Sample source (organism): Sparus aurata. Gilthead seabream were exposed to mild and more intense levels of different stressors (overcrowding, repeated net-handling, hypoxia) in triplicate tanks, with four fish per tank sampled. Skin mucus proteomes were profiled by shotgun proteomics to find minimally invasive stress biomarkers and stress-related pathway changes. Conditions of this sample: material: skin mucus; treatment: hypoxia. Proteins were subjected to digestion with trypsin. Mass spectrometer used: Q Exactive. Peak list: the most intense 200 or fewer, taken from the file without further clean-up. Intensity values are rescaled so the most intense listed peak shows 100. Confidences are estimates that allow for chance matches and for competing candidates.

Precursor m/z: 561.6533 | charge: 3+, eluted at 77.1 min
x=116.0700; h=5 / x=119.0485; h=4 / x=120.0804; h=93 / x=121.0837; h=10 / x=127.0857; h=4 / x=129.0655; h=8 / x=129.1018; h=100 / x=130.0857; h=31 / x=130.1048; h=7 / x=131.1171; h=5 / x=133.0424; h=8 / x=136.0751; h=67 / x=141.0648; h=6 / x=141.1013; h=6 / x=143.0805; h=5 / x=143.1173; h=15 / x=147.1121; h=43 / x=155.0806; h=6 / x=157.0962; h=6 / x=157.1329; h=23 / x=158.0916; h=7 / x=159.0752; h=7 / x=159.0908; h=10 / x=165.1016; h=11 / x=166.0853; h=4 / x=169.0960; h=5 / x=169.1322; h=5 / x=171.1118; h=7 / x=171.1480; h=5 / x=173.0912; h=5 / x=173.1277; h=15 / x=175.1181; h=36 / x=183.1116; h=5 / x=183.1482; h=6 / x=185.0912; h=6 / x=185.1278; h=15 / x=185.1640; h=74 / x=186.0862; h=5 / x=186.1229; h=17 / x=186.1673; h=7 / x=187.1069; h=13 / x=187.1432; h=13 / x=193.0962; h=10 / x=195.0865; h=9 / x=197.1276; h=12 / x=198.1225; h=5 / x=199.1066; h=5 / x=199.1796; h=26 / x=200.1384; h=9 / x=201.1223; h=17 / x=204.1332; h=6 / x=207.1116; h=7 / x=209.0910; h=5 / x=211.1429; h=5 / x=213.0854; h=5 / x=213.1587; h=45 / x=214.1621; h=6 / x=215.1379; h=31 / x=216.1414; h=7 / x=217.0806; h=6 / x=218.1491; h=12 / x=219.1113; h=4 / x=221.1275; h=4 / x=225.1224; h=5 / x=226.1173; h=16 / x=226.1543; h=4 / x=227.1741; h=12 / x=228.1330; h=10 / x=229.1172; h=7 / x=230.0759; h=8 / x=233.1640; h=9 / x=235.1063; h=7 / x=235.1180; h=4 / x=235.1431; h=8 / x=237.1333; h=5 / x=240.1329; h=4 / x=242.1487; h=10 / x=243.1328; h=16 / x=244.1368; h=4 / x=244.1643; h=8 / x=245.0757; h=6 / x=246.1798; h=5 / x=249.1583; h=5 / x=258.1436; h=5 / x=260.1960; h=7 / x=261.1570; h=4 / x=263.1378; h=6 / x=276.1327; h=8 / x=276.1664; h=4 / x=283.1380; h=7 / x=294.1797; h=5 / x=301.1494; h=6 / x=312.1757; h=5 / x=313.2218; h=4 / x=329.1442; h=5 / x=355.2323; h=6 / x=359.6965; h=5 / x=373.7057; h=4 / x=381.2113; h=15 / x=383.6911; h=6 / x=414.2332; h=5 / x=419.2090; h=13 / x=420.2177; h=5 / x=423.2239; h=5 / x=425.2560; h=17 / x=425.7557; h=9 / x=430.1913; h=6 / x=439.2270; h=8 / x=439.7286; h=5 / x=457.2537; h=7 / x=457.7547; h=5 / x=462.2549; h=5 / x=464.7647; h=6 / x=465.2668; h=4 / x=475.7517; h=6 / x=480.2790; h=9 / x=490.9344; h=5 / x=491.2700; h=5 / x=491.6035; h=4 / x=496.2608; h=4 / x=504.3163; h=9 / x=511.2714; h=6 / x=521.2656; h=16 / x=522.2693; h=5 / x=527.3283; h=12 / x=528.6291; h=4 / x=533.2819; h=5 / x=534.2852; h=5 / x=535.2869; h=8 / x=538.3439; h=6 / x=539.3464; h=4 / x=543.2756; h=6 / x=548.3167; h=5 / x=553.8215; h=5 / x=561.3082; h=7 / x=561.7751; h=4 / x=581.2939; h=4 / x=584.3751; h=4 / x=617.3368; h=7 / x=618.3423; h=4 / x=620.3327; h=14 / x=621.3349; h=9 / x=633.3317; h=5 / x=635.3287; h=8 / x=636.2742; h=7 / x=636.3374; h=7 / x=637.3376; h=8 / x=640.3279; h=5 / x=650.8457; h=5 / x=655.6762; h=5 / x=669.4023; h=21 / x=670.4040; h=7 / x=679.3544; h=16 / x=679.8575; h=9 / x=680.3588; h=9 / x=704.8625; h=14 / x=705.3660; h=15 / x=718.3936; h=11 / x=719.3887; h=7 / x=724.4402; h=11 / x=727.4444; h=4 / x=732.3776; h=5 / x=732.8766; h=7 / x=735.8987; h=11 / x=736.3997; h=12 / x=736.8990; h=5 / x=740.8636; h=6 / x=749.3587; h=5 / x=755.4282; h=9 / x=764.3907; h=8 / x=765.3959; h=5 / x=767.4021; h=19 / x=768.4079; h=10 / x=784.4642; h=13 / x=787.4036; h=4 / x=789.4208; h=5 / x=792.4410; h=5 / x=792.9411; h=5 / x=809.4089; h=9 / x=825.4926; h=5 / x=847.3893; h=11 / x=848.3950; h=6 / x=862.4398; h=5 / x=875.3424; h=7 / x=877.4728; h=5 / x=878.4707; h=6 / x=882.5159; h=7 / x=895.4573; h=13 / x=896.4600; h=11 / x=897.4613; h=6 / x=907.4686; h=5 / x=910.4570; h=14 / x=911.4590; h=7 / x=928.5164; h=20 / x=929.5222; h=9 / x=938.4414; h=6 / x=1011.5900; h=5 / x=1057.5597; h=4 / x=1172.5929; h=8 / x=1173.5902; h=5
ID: VLLGKDEPLTHVYAK, confident
Calculated monoisotopic mass: 1681.9403 Da | Share of listed intensity explained: 32% | Bond coverage: 13 of 14 | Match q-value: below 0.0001 | Organism: Sparus aurata | Observed mass: 1681.938 Da | Order not fixed by the main ion series: P8-L9
Labelled peaks: 129.1018: y1-H2O, 130.0857: y1-NH3, 130.1048: y1-H2O M+1, 136.0751: Y immonium, 147.1121: y1, 185.1640: a2, 186.1673: a2 M+1, 200.1384: y2-H2O, 201.1223: y2-NH3, 213.1587: b2, 214.1621: b2 M+1, 218.1491: y2, 301.1494: GKD internal, 359.6965: y6(2+), 381.2113: y3, 414.2332: LGKD internal, 430.1913: GKDE internal, 464.7647: y8(2+), 465.2668: y8(2+) M+1, 480.2790: y4, 490.9344: y13(3+), 491.2700: y13(3+) M+1, 491.6035: y13(3+) M+2, 528.6291: y14(3+), 548.3167: PLTHV internal, 617.3368: y5, 618.3423: y5 M+1, 650.8457: y11(2+), 679.3544: y12(2+), 679.8575: y12(2+) M+1, 680.3588: y12(2+) M+2, 735.8987: y13(2+), 736.3997: y13(2+) M+1, 736.8990: y13(2+) M+2, 755.4282: b7, 792.4410: y14(2+), 792.9411: y14(2+) M+1, 928.5164: y8, 929.5222: y8 M+1, 1057.5597: y9, 1172.5929: y10, 1173.5902: y10 M+1